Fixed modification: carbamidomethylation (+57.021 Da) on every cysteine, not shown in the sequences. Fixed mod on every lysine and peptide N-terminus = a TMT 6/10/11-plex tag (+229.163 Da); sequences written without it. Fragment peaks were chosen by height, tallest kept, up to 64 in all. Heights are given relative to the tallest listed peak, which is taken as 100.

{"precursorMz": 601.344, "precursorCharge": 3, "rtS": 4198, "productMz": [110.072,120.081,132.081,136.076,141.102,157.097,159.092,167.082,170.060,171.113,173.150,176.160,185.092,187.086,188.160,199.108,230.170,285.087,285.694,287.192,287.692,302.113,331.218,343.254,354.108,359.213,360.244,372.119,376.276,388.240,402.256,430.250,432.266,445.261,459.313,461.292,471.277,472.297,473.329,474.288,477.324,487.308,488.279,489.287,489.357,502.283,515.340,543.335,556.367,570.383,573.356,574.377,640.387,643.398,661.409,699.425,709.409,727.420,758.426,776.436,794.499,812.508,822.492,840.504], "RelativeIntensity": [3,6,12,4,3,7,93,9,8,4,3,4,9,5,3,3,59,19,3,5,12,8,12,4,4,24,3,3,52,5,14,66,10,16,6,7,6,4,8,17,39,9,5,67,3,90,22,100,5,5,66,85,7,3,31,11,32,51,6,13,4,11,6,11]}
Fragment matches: 376.276 (y1 +K), 477.324 (y2 +T), 574.377 (y3 +P), 287.692 (y3^2), 661.409 (y4 +S), 776.436 (y5 +D), 359.213 (b1 +E), 430.250 (b2 +A), 543.335 (b3 +L), 640.387 (b4 +P), 727.420 (b5 +S), 840.504 (b6 +I), 459.313 (y2-H2O), 556.367 (y3-H2O), 643.398 (y4-H2O), 758.426 (y5-H2O), 709.409 (b5-H2O), 822.492 (b6-H2O), 331.218 (a1), 402.256 (a2), 515.340 (a3), 699.425 (a5), 812.508 (a6), 157.097 (internal-PS-CO), 167.082 (internal-PS-H2O), 171.113 (internal-PT-CO), 185.092 (internal-PS), 199.108 (internal-PT), 302.113 (internal-WD), 159.092 (immonium W), 230.170 (intact tag)
Interpretation: EALPSIWDSPTK
How sure: confident
Competing matches: n/a
Modified residues: only the fixed ones
Calculated monoisotopic mass: 1801.0027 Da
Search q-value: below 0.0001
From protein: Dolichyl-phosphate beta-glucosyltransferase (Alg5, Q9DB25)
Location: 54-65
Precursor neutral mass: 1801.010 Da

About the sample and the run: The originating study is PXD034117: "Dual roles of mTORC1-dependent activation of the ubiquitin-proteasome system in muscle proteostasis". Sample organism: Mus musculus. Experimental condition: material: skeletal muscle. Proteolytic enzyme: trypsin. The instrument was Q Exactive HF.